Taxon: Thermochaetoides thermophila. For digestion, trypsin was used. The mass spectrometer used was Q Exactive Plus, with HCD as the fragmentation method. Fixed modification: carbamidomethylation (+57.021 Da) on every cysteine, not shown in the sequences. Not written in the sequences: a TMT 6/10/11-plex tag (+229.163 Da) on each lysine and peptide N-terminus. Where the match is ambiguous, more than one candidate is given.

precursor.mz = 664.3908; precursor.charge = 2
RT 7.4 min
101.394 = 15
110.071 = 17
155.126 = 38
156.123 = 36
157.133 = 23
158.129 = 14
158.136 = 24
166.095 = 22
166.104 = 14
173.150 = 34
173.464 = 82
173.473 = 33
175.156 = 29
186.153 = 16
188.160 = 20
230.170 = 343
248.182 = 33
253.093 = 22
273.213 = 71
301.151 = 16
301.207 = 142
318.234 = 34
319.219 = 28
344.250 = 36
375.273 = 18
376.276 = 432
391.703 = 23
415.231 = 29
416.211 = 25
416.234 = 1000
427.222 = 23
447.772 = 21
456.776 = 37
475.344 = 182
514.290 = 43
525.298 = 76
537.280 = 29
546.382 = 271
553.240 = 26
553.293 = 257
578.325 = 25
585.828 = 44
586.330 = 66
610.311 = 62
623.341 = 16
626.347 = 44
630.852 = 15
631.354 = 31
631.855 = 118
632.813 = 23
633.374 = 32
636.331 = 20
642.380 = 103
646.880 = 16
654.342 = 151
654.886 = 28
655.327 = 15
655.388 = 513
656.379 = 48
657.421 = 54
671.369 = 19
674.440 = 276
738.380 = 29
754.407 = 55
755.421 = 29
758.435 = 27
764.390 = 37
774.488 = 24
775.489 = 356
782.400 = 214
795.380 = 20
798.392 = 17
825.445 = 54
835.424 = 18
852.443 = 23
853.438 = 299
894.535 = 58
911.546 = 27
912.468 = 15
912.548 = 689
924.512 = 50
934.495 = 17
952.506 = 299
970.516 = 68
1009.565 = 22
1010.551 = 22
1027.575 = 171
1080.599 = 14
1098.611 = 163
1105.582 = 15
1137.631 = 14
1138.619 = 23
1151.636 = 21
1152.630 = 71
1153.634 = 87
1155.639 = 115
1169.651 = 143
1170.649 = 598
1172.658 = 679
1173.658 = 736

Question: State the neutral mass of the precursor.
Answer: Taking the proton mass 1.00728 off the m/z and then multiplying by 2 gives 1326.767 Da.

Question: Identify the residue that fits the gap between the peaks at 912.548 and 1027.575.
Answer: They sit 115.027 apart, and that matches aspartate (D) (residue mass 115.027).

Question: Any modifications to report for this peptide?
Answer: No modifications to list.

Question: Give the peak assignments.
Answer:
y1: 376.276
y2: 475.344
y3: 546.382
y4: 674.440
y5: 775.489
y6: 912.548
y6++: 456.776
y7: 1027.575
y7++: 514.290
b1: 301.207
b2: 416.234
b3: 553.293
b4: 654.342
b5: 782.400
b5++: 391.703
b6: 853.438
b6++: 427.222
b7: 952.506
y6-H2O: 894.535
y6-H2O++: 447.772
y7-H2O: 1009.565
y7-NH3: 1010.551
b4-H2O: 636.331
b5-H2O: 764.390
b6-H2O: 835.424
b7-H2O: 934.495
a1: 273.213
a3: 525.298
a4: 626.347
a5: 754.407
a6: 825.445
a7: 924.512
prec-H2O++: 655.388
int. DH: 253.093
int. TQA: 301.151
Imm-H: 110.071
tag ion: 230.170

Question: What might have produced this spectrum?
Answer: ADHTQAVK [99%]

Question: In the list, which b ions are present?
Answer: b1, b2, b3, b4, b5, b6 and b7.